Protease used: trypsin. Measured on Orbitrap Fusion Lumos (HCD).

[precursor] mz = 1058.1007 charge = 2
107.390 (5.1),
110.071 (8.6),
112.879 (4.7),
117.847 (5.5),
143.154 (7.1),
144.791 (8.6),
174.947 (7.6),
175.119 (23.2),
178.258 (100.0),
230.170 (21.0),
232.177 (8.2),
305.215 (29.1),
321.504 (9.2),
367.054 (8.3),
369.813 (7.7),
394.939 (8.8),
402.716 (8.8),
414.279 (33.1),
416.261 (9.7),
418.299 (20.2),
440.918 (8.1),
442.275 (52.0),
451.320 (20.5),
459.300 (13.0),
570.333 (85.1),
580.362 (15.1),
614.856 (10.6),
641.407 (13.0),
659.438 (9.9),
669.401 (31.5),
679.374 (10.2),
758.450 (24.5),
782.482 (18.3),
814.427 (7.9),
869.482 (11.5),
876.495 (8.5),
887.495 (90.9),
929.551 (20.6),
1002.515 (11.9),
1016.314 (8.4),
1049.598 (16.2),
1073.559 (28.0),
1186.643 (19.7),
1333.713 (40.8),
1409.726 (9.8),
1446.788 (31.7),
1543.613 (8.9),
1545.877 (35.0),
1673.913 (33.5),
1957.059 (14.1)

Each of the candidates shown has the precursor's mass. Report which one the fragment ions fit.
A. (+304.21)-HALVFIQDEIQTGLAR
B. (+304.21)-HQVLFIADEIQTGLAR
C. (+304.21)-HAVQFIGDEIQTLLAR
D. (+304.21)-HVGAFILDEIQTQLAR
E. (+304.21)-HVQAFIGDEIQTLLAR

(+304.21)-HQVLFIADEIQTGLAR, candidate B. Ion types: b and y; matched: 9 for A, 18 for B, 5 for C, 8 for D and 7 for E.

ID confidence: confident
Peak labels: 887.50 is y8 | 570.33 is b2 | 442.28 is b1 | 1333.71 is y12 | 1545.88 is y14 | 1673.91 is y15 | 414.28 is a1 | 1446.79 is y13 | 669.40 is b3 | 305.22 is tag ion | 1073.56 is y10 | 758.45 is y7 | 175.12 is y1 | 929.55 is b5 | 1186.64 is y11 | 782.48 is b4 | 641.41 is a3 | 1002.52 is y9 | 869.48 is y8-H2O | 614.86 is b8(2+) | 679.37 is b9(2+) | 416.26 is y4 | 110.07 is H immonium